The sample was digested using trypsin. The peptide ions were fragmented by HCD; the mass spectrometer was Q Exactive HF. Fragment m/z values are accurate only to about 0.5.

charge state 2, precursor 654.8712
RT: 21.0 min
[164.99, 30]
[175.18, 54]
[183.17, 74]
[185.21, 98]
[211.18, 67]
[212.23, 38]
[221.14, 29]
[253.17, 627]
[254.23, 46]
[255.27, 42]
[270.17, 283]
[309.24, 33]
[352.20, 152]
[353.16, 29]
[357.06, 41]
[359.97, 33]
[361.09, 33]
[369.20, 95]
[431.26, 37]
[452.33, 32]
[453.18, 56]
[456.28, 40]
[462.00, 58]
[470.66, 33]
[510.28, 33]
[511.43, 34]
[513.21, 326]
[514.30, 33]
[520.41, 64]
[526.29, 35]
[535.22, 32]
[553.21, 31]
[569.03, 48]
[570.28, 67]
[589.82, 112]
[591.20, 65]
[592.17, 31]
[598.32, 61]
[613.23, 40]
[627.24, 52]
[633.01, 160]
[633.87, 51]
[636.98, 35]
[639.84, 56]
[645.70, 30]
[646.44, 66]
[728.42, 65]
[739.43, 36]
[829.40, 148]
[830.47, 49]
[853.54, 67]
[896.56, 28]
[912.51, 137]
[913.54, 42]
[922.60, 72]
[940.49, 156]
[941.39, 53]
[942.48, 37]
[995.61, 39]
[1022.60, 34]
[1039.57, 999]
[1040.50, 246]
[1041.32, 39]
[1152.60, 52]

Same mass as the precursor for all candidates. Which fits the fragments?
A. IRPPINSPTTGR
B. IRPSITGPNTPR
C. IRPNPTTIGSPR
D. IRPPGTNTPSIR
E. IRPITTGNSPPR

E: IRPITTGNSPPR.

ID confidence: firm
Assigned peaks:
y1 175.18
b2-NH3 253.17
b2 270.17
y3-NH3 352.20
y3-NH3 13C 353.16
y3 369.20
a4 452.33
y4 456.28
y10++ 520.41
y5 570.28
y11-H2O++ or y11-NH3++ 589.82
y11++ 598.32
y6 627.24
y7 728.42
b7 739.43
y8 829.40
y8 13C 830.47
b8 853.54
a9 912.51
b9 940.49
b9 13C 941.39
y10-NH3 1022.60
y10 1039.57
y10 13C 1040.50